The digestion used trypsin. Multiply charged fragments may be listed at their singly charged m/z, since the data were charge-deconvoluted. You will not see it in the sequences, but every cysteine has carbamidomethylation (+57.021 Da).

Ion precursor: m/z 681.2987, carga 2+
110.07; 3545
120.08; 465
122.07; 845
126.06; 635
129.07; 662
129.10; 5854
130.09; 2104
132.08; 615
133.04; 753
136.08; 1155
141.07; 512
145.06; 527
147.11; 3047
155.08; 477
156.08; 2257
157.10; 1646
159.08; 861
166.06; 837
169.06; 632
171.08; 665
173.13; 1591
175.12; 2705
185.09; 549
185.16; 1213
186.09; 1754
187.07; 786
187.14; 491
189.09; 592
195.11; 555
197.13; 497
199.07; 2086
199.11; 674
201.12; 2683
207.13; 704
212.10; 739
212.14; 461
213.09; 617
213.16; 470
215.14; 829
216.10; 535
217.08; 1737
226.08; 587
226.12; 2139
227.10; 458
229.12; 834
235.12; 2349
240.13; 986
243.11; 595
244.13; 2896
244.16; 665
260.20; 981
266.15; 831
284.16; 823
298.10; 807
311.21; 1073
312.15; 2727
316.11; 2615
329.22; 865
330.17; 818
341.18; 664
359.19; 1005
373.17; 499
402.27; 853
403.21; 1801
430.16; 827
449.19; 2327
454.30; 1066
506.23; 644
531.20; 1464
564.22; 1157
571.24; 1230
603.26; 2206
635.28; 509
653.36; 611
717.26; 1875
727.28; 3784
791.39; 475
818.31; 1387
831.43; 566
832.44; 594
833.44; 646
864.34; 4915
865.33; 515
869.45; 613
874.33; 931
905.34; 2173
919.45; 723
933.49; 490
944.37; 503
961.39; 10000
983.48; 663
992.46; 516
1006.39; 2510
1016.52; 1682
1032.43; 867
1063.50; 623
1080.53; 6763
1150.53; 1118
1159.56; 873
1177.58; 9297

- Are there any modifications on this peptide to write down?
  No.

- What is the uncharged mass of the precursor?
  It comes to 1360.583 Da, via (m/z − 1.00728) × 2.

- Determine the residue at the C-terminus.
  Arginine (R)

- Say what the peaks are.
  175.12 y1 +R, 449.19 y3 +NC, 564.22 y4 +D, 727.28 y5 +Y, 864.34 y6 +H, 961.39 y7 +P, 1032.43 y8 +A, 217.08 b2 +ES, 330.17 b3 +L, 944.37 y7-NH3, 199.07 b2-H2O, 312.15 b3-H2O, 189.09 a2, 110.07 imm. H, 133.04 imm. C(cam), 136.08 imm. Y

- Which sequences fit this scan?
  ESLAPHYDNCR
Estimated confidence: near certain

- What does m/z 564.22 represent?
  m/z 564.22 is identified as y4, representing the last 4 residues (DNCR), charge 1+.